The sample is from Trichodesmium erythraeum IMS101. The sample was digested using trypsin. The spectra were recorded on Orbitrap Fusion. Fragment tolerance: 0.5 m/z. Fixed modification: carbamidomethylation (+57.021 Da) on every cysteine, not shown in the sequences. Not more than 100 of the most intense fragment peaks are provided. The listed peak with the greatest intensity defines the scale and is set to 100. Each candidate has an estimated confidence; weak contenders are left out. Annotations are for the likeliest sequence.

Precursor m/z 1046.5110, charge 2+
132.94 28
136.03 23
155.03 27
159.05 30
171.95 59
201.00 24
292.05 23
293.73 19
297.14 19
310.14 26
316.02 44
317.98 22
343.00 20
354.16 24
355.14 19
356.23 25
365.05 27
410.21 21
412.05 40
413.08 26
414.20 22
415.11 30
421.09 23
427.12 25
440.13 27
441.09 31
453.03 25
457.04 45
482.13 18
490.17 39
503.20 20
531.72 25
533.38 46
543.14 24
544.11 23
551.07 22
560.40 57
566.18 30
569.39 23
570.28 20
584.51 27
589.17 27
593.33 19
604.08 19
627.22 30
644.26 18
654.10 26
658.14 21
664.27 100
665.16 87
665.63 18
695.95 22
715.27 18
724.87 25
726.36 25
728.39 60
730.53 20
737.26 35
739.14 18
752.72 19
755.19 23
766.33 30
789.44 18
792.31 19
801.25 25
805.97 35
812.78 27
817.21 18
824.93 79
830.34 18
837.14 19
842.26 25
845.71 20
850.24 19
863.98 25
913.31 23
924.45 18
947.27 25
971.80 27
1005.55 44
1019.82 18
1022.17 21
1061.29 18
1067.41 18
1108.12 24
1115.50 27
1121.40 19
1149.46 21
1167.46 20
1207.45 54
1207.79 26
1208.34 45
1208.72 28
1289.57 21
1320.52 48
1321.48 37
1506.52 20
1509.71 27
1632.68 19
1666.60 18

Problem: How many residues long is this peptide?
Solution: 18 residues in total.

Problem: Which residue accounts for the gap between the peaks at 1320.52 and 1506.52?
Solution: A residue mass of 186.08, that of tryptophan (W), matches the observed gap of 186.00.

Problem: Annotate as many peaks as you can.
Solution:
310.14  y2
664.27  y6
1005.55  y9
503.20  y9^2
1207.45  y11
1320.52  y12
1506.52  y13
171.95  b2
457.04  b4
292.05  y2-H2O
155.03  b2-NH3
440.13  b4-NH3
755.19  b6-NH3
136.03  immonium Y
159.05  immonium W
1321.48  y12 isotope

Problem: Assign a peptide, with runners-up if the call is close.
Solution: GNVWEWLSDNLNPLSGYK [very high]

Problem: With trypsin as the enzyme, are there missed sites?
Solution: There are none.